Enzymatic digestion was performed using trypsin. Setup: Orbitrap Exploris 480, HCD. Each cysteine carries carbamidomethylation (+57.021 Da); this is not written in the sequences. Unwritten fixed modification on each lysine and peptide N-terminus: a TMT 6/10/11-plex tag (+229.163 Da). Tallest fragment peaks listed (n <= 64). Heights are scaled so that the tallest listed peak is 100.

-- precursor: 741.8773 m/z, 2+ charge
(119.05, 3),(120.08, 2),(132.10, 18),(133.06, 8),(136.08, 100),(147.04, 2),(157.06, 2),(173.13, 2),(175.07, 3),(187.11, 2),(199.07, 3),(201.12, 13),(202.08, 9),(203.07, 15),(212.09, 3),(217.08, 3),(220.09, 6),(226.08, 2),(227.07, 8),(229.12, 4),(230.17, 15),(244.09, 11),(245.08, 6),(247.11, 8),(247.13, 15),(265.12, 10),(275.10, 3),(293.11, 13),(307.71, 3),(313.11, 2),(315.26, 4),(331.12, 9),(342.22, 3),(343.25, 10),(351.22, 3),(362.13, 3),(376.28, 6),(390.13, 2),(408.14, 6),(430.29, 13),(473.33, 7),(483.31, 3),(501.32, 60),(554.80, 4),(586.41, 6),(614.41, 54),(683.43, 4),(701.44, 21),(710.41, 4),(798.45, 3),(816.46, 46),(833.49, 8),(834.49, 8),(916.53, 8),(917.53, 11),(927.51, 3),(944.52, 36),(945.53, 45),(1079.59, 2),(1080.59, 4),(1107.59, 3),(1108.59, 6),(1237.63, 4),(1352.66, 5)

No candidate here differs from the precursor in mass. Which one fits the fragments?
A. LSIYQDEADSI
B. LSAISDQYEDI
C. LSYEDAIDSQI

LSAISDQYEDI, option B.

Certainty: 99%
Fragment ions: y(1) = 132.10, Y immonium = 136.08, int. IS-28 = 173.13, int. SD-28 = 175.07, int. IS = 201.12, int. SD = 203.07, int. ED-28 = 217.08, int. ED-18 = 227.07, y(2)-18 = 229.12, cleaved tag = 230.17, int. DQ = 244.09, int. ED = 245.08, y(2) = 247.13, int. YE-28 = 265.12, int. YE-18 = 275.10, int. YE = 293.11, int. SDQ-18 = 313.11, a(1) = 315.26, int. SDQ = 331.12, b(1) = 343.25, int. YED-18 = 390.13, int. YED = 408.14, b(2) = 430.29, a(3) = 473.33, b(3)-18 = 483.31, b(3) = 501.32, a(4) = 586.41, b(4) = 614.41, b(5)-18 = 683.43, b(5) = 701.44, b(6)-18 = 798.45, b(6) = 816.46, a(7) = 916.53, b(7) = 944.52, a(8) = 1079.59, b(8) = 1107.59